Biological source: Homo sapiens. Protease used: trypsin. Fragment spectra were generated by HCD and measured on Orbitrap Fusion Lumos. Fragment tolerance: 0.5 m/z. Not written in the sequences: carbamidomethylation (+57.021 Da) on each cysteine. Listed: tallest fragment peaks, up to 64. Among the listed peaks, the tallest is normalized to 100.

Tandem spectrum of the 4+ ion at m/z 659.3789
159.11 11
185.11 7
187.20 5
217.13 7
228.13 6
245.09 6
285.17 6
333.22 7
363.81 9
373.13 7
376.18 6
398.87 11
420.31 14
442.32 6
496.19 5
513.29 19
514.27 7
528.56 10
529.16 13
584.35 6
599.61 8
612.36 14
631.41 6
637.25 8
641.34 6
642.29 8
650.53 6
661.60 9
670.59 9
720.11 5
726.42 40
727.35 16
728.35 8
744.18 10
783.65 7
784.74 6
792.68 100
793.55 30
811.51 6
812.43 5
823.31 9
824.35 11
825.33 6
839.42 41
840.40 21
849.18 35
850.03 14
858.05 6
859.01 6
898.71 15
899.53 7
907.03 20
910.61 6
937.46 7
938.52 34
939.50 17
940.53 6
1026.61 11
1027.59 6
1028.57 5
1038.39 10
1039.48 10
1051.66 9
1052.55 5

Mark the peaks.
333.22 -> y2 +WK, 1026.61 -> y8, 670.59 -> y11(2+) +QGK, 744.18 -> y12(2+) +F, 792.68 -> y13(2+) +P, 849.18 -> y14(2+) +I, 898.71 -> y15(2+) +V, 442.32 -> b4, 513.29 -> b5 +A, 612.36 -> b6 +V, 726.42 -> b7 +N, 363.81 -> b7(2+), 839.42 -> b8 +L, 420.31 -> b8(2+), 938.52 -> b9 +V, 1051.66 -> b10 +I, 661.60 -> y11-H2O(2+), 228.13 -> a2, 285.17 -> a3, 584.35 -> a6, 811.51 -> a8, 159.11 -> immonium W, 514.27 -> b5 isotope, 727.35 -> b7 isotope, 840.40 -> b8 isotope, 939.50 -> b9 isotope, 1027.59 -> y8 isotope, 1052.55 -> b10 isotope

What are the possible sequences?
RVGEAVNLVIPFQGKPRPELTWK
Certainty: 0.99

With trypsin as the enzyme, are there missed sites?
Cleavage did not occur after R1; the total is 1.

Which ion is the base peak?
m/z 792.68: y13(2+), the last 13 residues (PFQGKPRPELTWK), charge 2+.

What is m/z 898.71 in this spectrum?
The ion at m/z 898.71 is y15(2+), corresponding to the last 15 residues (VIPFQGKPRPELTWK), charge 2+.

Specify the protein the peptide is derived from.
Myosin-binding protein C, slow-type (MYBPC1, Q00872), residues 852 to 874.